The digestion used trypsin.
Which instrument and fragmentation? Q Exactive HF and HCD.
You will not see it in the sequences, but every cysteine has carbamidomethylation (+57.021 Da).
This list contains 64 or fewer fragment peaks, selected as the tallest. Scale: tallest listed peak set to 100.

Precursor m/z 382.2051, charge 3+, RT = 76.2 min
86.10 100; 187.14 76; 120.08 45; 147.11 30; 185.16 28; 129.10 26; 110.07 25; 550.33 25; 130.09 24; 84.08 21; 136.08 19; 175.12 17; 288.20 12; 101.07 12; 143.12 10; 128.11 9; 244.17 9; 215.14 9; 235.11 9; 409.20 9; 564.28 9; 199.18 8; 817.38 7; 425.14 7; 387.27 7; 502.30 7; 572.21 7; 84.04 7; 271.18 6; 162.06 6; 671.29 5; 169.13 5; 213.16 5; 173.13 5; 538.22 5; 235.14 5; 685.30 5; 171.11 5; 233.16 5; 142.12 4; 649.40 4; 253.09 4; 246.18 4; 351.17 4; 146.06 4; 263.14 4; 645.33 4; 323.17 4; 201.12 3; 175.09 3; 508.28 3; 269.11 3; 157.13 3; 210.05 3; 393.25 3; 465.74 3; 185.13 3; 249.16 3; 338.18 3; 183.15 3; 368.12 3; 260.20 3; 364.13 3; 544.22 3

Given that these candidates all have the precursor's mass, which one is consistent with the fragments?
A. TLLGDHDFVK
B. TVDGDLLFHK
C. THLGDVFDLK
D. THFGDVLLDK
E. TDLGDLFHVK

Answer: A

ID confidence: confident
Assignments: Imm-K-NH3 at 84.08, Imm-L/I at 86.10, Imm-H at 110.07, Imm-F at 120.08, y1-H2O at 129.10, y1-NH3 at 130.09, int LG-CO at 143.12, y1 at 147.11, int LG at 171.11, a2 at 187.14, b2 at 215.14, y2 at 246.18, int DH at 253.09, y5++ at 323.17, int DHD at 368.12, y3 at 393.25, y7++ at 409.20, int GDHD at 425.14, y8++ at 465.74, y4 at 508.28, y5 at 645.33, y7 at 817.38